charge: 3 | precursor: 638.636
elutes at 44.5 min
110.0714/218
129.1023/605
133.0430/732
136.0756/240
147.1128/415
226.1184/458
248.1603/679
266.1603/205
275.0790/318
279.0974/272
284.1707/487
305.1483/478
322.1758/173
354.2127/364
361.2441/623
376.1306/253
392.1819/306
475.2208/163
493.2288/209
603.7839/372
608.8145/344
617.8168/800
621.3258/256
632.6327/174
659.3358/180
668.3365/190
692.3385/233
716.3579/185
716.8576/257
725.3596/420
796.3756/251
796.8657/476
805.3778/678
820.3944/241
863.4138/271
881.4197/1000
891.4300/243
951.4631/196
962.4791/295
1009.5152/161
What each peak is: immonium H 110.07; y1-H2O 129.10; immonium C(cam) 133.04; immonium Y 136.08; y1 147.11; internal PQ 226.12; y2-H2O 266.16; internal C[+57.0215]N 275.08; y2 284.17; b2 305.15; internal PQK 354.21; internal C[+57.0215]NT 376.13; y10-H2O 2+ 608.81; y10 2+ 617.82; prec-H2O 3+ 632.63; y11-H2O 2+ 659.34; y11 2+ 668.34; y12-H2O 2+ 716.36; y12-H2O 2+ iso1 716.86; y12 2+ 725.36; y13-H2O 2+ 796.38; y13-NH3 2+ 796.87; y13 2+ 805.38; y7-H2O 863.41; y7 881.42; y8 1009.52
Best candidate: [+27.9949]-YLC[+57.0215]NTPQKPNDRDHK, 85%
Molecular formula: C80H124N26O27S
Monoisotopic mass: 1912.8850 Da
Share of listed intensity explained: 70%
Bond coverage: 8 of 14
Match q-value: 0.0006
Organism: Mus musculus
Neutral mass: 1912.886 Da

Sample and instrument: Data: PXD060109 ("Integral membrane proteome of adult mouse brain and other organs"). Source species: Mus musculus. Cleavage enzyme: trypsin.